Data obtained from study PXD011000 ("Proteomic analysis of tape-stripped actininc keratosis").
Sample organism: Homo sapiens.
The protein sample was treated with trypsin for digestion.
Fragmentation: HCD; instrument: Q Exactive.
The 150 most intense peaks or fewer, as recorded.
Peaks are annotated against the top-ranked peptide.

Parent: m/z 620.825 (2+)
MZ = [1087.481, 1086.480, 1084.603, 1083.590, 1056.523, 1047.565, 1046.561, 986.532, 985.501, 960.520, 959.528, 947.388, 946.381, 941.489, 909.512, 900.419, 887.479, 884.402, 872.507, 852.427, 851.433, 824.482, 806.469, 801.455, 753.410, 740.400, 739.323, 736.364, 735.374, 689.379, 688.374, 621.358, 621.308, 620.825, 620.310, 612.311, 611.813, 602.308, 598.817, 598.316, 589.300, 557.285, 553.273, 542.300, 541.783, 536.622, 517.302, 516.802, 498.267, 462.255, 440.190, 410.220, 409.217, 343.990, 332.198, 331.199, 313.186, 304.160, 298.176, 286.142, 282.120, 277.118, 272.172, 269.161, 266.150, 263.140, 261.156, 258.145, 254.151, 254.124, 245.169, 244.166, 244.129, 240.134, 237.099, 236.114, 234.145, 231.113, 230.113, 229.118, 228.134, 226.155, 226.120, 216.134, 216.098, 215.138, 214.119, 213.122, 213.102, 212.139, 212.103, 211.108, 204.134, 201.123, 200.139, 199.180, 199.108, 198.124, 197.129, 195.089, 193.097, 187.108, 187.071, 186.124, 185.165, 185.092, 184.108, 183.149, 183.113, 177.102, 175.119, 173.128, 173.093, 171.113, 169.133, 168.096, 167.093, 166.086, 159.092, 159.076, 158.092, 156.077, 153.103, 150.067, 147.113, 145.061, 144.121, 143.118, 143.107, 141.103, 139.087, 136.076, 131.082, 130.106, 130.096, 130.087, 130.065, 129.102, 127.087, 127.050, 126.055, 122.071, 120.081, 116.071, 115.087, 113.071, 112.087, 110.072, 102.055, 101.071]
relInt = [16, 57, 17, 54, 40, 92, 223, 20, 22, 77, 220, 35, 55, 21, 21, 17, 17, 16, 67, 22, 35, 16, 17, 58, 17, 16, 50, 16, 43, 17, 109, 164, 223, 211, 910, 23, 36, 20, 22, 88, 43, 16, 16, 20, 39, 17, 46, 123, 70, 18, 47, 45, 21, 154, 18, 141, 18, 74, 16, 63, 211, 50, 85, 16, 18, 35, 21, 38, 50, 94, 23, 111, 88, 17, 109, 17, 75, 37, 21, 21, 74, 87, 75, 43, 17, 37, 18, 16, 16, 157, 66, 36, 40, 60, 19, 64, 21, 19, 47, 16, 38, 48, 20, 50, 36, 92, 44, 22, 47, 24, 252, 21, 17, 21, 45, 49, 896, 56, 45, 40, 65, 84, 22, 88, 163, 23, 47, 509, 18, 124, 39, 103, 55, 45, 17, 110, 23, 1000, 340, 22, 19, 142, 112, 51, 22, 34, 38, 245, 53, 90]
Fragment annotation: 175.119 = y_1, 688.374 = y_8, 801.455 = y_9, 959.528 = y_11, 1046.561 = y_12, 282.120 = b_2, 440.190 = b_4, 553.273 = b_5, 158.092 = y_1-NH3, 167.093 = a_1, 254.124 = a_2, 611.813 = precursor-H2O++, 620.825 = precursor++, 216.098 = int GAS, 228.134 = int LGG, 240.134 = int SLG-H2O, 258.145 = int SLG, 110.072 = imm(H), 112.087 = imm(R-NH3), 168.096 = a_1 13C, 612.311 = precursor-H2O++ 13C, 689.379 = y_8 13C, 1047.565 = y_12 13C
Match: H[Carbamidomethyl]SSALGGASLGAR
Posterior probability: 0.55
Runners-up: [Carbamidomethyl]-HSSALGGASLGAR (prob. 0.30)
The site of the modification is ambiguous.
From protein: N-acetyl-D-glucosamine kinase (NAGK, Q9UJ70) | Location: 309-321 | Species: Homo sapiens